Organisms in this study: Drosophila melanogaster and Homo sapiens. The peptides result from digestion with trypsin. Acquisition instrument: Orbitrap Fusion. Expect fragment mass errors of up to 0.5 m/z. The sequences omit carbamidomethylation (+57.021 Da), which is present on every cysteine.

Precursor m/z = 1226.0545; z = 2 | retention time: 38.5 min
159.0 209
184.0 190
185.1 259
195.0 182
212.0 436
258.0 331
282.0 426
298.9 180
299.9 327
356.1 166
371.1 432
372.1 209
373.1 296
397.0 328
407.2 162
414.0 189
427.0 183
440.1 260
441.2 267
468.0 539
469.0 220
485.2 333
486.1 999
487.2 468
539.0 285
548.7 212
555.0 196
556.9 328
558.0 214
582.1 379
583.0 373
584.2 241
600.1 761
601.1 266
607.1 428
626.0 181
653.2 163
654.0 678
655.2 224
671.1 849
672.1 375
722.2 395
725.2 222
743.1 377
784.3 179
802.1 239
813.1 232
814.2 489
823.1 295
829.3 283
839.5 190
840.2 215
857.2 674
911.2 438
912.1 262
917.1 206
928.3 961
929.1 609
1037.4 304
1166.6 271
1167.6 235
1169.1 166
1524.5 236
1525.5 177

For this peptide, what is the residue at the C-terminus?
It is lysine (K).

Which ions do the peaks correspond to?
159.0 [imm W], 184.0 [a2], 195.0 [b2-NH3], 212.0 [b2], 258.0 [y2-H2O], 282.0 [b3-NH3], 298.9 [b3], 397.0 [b4-NH3], 407.2 [y3], 414.0 [b4], 468.0 [b5-NH3], 469.0 [b5-NH3 iso1], 485.2 [b5], 582.1 [b6-H2O], 600.1 [b6], 601.1 [b6 iso1], 607.1 [y5], 653.2 [b7-H2O], 654.0 [b7-NH3], 655.2 [b7-NH3 iso1], 671.1 [b7], 672.1 [b7 iso1], 722.2 [y6], 823.1 [y7], 829.3 [a8], 840.2 [b8-NH3], 857.2 [b8], 911.2 [b9-NH3], 912.1 [b9-NH3 iso1], 928.3 [b9], 929.1 [b9 iso1], 1037.4 [y9], 1166.6 [y10], 1167.6 [y10 iso1], 1169.1 [y21²⁺]

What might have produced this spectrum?
NPSDADAWAPFLETLTDAEMEK
Assignment confidence: confident

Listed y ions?
y3, y5, y6, y7, y9, y10 and y21.

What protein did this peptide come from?
GH08712p (Snr1, Q24090, Drosophila melanogaster), residues 327 to 348.

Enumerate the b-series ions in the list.
b2, b3, b4, b5, b6, b7, b8 and b9.